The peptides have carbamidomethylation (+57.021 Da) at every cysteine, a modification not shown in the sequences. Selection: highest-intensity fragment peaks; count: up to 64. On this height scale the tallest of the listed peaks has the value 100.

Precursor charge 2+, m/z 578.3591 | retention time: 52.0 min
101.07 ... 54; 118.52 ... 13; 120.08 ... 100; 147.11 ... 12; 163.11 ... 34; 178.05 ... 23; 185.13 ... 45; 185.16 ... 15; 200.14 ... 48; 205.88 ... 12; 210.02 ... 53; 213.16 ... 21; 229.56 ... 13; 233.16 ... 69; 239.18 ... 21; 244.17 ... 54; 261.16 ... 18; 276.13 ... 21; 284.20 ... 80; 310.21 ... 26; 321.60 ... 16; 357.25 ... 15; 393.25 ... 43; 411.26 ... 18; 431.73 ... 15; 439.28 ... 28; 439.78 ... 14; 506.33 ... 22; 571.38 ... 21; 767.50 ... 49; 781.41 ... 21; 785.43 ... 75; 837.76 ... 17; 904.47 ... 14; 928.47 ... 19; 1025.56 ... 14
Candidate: LFQPVITIPK - weak; else IFQPVITIPK - weak
Precursor neutral mass: 1154.704 Da
Fragment ions, assuming the first:
  101.07 imm Q
  120.08 imm F
  147.11 y_1
  233.16 a_2
  244.17 y_2
  261.16 b_2
  310.21 int PVI
  357.25 y_3
  411.26 int PVIT
  439.28 y_8-H2O++
  439.78 y_8-NH3++
  571.38 y_5
  767.50 y_7

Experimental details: The sample was digested using trypsin. The fragmentation method was HCD, and the measurements were made on Q Exactive.